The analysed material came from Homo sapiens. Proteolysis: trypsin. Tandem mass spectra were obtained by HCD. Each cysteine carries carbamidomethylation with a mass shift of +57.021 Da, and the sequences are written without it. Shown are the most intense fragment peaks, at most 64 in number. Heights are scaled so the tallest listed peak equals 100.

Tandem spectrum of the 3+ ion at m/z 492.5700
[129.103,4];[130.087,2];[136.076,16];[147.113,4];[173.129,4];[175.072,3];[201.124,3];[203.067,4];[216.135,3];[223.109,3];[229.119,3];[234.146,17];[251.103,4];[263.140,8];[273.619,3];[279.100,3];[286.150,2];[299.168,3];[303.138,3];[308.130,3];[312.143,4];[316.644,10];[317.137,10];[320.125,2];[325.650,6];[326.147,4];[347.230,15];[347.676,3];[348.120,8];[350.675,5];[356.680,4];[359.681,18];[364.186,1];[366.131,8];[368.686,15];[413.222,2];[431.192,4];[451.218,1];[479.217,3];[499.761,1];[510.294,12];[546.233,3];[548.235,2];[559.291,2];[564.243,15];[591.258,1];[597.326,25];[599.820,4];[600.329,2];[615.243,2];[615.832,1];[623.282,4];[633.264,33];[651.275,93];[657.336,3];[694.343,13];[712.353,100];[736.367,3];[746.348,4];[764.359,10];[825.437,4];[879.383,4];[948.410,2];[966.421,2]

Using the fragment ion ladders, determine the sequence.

Neutral precursor mass: 1474.688 Da, from m/z 492.5700 at charge 3+.

The y ladder begins at 19.018 (water plus a proton) and is read from the C-terminus:
y1 147.113: +128.095 = K
y2 234.146: +87.033 = S
y3 347.230: +113.084 = L/I
y4 510.294: +163.064 = Y
y5 597.326: +87.032 = S
y6 712.353: +115.027 = D
y7 825.437: +113.084 = L/I
How far from the last y ion to MH+? 650.26 = an open gap

b series | from N-terminus | start H+ (1.007):
b2 286.150: +285.143 = perhaps E + R, or V + W (order unknown)
b4 564.243: +278.093 = perhaps D + Y, or F + M, or M + M(+15.99) (order unknown)
b5 651.275: +87.032 = S
b6 764.359: +113.084 = L/I
b7 879.383: +115.024 = D
b8 966.421: +87.038 = S

Reading, N- to C-terminus: (285.143 Da)(278.093 Da)SLDSYLSK (unresolved stretches are given as masses). Read L as L or I.

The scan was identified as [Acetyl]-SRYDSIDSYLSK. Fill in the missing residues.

Gap 285.143 -> [Acetyl]-SR (285.144)
Gap 278.093 -> YD (278.090)
Total: 1474.694 Da calculated, 1474.688 Da from the precursor.

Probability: 90%
Peak assignments: 129.103 = y1-H2O+ | 130.087 = y1-NH3+ | 136.076 = Y immonium | 147.113 = y1+ | 173.129 = internal SI-CO | 175.072 = internal DS-CO | 201.124 = internal SI | 203.067 = internal DS | 216.135 = y2-H2O+ | 223.109 = internal SY-CO | 229.119 = internal ID | 234.146 = y2+ | 251.103 = internal SY | 273.619 = b4-H2O++ | 279.100 = internal YD | 286.150 = b2+ | 299.168 = y5++ | 317.137 = b5-H2O++ | 347.230 = y3+ | 347.676 = y6-H2O++ | 348.120 = internal YDS-H2O | 356.680 = y6++ | 364.186 = internal SYL | 366.131 = internal YDS | 413.222 = y7++ | 431.192 = b7-H2O++ | 451.218 = internal SYLS | 479.217 = internal YDSI | 510.294 = y4+ | 546.233 = b4-H2O+ | 564.243 = b4+ | 597.326 = y5+ | 623.282 = a5+ | 633.264 = b5-H2O+ | 651.275 = b5+ | 694.343 = y6-H2O+ | 712.353 = y6+ | 736.367 = a6+ | 746.348 = b6-H2O+ | 764.359 = b6+ | 825.437 = y7+ | 879.383 = b7+ | 948.410 = b8-H2O+ | 966.421 = b8+